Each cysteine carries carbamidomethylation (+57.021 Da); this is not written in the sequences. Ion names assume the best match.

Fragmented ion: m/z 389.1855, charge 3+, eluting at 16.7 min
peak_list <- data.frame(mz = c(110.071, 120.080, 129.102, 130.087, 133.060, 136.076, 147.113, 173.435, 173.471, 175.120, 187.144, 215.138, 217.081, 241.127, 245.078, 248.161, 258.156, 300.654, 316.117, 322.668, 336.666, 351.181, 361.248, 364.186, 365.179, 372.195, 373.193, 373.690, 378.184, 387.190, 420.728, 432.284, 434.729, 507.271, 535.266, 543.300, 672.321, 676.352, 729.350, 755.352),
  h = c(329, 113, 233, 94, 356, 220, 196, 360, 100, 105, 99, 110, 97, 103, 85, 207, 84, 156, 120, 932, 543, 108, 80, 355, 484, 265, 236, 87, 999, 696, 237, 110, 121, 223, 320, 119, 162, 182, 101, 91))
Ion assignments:
ion	m/z
y1 +N	133.06
b2 +TR	258.16
b3 +N	372.20
b4 +Y	535.27
b5 +H	672.32
b5^2	336.67
b6^2 +T	387.19
b2-NH3	241.13
b6-H2O	755.35
b6-H2O^2	378.18
b7-H2O^2	434.73
a4	507.27
int TL-CO	187.14
int TL	215.14
H immonium	110.07
Y immonium	136.08
Peptide call: TRNYHTLM[Oxidation]N
Probability correct: 99%
Runners-up: none close
Molecular formula: C48H76N16O16S
Calculated monoisotopic mass: 1164.5346 Da
Mass error: +0.1 ppm
Explained intensity: 49%
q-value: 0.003
Species: Fusobacterium nucleatum
Neutral mass: 1164.535 Da

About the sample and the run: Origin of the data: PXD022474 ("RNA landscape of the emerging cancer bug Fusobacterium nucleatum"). organism=Fusobacterium nucleatum subsp. nucleatum ATCC 23726. The peptides come from proteins digested with trypsin. The mass spectrometer used was Orbitrap Fusion, with HCD as the fragmentation method.